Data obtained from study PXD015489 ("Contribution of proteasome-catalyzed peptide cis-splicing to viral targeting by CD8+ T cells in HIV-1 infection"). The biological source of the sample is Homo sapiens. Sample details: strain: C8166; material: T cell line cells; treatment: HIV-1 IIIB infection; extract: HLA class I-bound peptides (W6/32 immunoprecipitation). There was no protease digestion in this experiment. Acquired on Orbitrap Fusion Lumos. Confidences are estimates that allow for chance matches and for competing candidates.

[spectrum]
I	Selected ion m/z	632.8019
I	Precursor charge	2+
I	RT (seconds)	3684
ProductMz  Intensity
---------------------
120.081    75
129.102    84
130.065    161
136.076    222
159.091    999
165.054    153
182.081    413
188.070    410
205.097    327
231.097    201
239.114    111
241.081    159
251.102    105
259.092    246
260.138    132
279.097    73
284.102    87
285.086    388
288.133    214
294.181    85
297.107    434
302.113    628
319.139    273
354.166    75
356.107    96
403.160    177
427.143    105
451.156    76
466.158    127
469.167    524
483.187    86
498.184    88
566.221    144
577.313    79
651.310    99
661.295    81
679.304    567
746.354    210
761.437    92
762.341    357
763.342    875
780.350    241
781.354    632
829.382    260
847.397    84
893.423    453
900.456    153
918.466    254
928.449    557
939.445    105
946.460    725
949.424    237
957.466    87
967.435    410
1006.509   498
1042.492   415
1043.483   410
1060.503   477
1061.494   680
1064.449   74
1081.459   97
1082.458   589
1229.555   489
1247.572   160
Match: EELFRDGVNW [firm, 99%]
Formula: C57H81N15O18 | Calculated mass: 1263.5884 Da | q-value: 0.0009 | Source protein: Apoptosis regulator Bcl-2 (BCL2, P10415) | Organism: Homo sapiens | Neutral mass: 1263.589 Da | Order not fixed by the main ion series: R5-G7
Identified fragments: imm(F) 120.08; imm(W) 159.09; y1+ 205.10; a2+ 231.10; b2-H2O+ 241.08; b2+ 259.09; y2-NH3+ 302.11; y2+ 319.14; b3-H2O+ 354.17; y6+ 746.35; b7-H2O+ 829.38; b7+ 847.40; y7+ 893.42; a8+ 918.47; b8-H2O+ 928.45; b8+ 946.46; y8+ 1006.51; b9-H2O+ 1042.49; b9-NH3+ 1043.48; b9+ 1060.50